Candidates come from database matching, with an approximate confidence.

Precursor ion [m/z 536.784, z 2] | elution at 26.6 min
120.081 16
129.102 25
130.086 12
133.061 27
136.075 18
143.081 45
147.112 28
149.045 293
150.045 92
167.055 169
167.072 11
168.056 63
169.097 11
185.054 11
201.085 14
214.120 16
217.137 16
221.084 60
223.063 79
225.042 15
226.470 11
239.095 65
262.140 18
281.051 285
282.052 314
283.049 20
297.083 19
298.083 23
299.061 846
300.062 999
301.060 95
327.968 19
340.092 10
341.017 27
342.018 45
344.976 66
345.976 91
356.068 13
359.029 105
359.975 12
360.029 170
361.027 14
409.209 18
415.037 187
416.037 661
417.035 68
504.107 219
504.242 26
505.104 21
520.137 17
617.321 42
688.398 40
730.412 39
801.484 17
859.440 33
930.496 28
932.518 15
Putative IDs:
- AAAELLEEAR	90%
Chemical formula: C45H77N13O17
Monoisotopic mass: 1071.5560 Da
Share of listed intensity explained: 4%
Backbone bonds with an ion: 5 of 9
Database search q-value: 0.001
Fragment assignments:
b2: 143.081
b3: 214.120
y4: 504.242
y5: 617.321
y6: 730.412
y7: 859.440
y8: 930.496

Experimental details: Experimental condition: organism: Mycobacterium smegmatis; material: cell lysate immunoprecipitate; treatment: anti-FLAG pull-down; time: 12 h growth. The peptides result from digestion with trypsin. Acquisition: HCD on orbitrap.